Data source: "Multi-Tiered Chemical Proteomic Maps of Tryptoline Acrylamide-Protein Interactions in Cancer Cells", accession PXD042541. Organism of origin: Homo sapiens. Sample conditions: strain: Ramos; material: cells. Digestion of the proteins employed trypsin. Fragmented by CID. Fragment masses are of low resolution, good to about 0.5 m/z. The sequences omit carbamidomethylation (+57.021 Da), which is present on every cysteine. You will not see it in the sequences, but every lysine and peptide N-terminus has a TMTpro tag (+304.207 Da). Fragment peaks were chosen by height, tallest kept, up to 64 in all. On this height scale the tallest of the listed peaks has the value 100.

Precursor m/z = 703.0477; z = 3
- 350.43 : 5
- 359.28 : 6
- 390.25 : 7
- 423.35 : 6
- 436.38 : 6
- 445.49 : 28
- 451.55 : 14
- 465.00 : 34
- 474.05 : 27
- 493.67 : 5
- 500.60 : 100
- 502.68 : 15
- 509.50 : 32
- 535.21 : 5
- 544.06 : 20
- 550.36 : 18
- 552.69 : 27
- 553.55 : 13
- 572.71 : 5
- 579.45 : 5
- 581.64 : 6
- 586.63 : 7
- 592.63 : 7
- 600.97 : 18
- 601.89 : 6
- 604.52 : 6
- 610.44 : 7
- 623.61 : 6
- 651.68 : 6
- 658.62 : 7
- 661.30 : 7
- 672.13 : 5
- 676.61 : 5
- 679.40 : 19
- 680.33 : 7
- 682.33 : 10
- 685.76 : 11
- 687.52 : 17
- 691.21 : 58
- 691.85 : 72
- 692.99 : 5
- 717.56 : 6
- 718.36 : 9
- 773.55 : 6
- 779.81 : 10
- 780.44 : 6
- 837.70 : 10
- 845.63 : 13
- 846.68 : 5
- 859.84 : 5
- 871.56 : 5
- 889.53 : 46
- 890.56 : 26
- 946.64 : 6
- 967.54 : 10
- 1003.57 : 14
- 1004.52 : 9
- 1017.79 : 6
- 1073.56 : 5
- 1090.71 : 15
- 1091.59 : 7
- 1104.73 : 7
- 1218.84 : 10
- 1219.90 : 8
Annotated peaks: [(390.25, "y_3 +SQR"), (550.36, "y_4 +C"), (679.40, "y_5 +E"), (889.53, "y_7 +PI"), (445.49, "y_7^2+"), (1003.57, "y_8 +N"), (502.68, "y_8^2+"), (1090.71, "y_9 +S"), (604.52, "b_3 +IVS"), (717.56, "b_4 +L"), (946.64, "b_6 +QT"), (474.05, "b_6^2+"), (1017.79, "b_7 +A"), (509.50, "b_7^2+"), (1104.73, "b_8 +S"), (1218.84, "b_9 +N"), (658.62, "b_10^2+ +P"), (779.81, "b_12^2+ +IE"), (661.30, "y_5-H2O"), (871.56, "y_7-H2O"), (1073.56, "y_9-NH3"), (544.06, "b_8-H2O^2+"), (600.97, "b_9-H2O^2+"), (845.63, "b_5 or y_15^2+"), (680.33, "y_5 M+1"), (890.56, "y_7 M+1"), (1004.52, "y_8 M+1"), (1091.59, "y_9 M+1"), (1219.90, "b_9 M+1")]
Match: IVSLQTASNPIECSQR
Chance of being right: 99%
Elemental formula: C82[13C]7H152N24[15N]2O30S
Calculated mass: 2106.1064 Da
Explained intensity: 44%
Backbone bonds with an ion: 10 of 15
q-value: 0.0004
Neutral mass: 2106.121 Da
Order not fixed by the main ion series: I1-S3, Q5-T6, S14-R16